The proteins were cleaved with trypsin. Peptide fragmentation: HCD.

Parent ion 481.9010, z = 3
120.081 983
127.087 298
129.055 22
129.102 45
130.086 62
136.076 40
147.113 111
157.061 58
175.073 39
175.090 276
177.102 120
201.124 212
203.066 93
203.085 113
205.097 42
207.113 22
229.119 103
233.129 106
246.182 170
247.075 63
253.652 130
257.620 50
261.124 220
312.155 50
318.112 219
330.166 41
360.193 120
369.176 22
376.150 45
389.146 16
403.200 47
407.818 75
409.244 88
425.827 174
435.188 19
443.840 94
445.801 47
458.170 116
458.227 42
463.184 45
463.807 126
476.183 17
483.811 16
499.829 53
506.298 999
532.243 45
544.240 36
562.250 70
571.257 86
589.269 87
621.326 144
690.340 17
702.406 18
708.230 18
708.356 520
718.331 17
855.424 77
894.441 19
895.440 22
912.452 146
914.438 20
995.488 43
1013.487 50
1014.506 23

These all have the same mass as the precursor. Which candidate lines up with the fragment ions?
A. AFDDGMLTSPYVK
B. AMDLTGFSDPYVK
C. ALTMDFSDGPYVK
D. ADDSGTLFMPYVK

The peptide is AMDLTGFSDPYVK (B). Looking at matched b and y ions, we get 5 for A, 14 for B, 7 for C and 5 for D.

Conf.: confident
Peak annotations: 120.08 = imm. F | 129.10 = y1-H2O | 130.09 = y1-NH3 | 136.08 = imm. Y | 147.11 = y1 | 175.07 = int SD-CO | 175.09 = a2 | 177.10 = int GF-CO | 201.12 = int DL-CO | 203.07 = int SD | 203.09 = b2 | 205.10 = int GF | 229.12 = int DL | 233.13 = int PY-CO | 246.18 = y2 | 247.08 = int MD | 253.65 = y4^2 | 261.12 = int PY | 312.16 = int DLT-H2O | 318.11 = b3 | 330.17 = int DLT | 360.19 = int PYV | 376.15 = int DPY | 409.24 = y3 | 463.18 = int SDPY | 506.30 = y4 | 532.24 = b5 | 571.26 = b6-H2O | 589.27 = b6 | 621.33 = y5 | 690.34 = y6-H2O | 708.36 = y6 | 718.33 = b7-H2O | 855.42 = y7 | 894.44 = y8-H2O | 912.45 = y8 | 995.49 = y9-H2O | 1013.49 = y9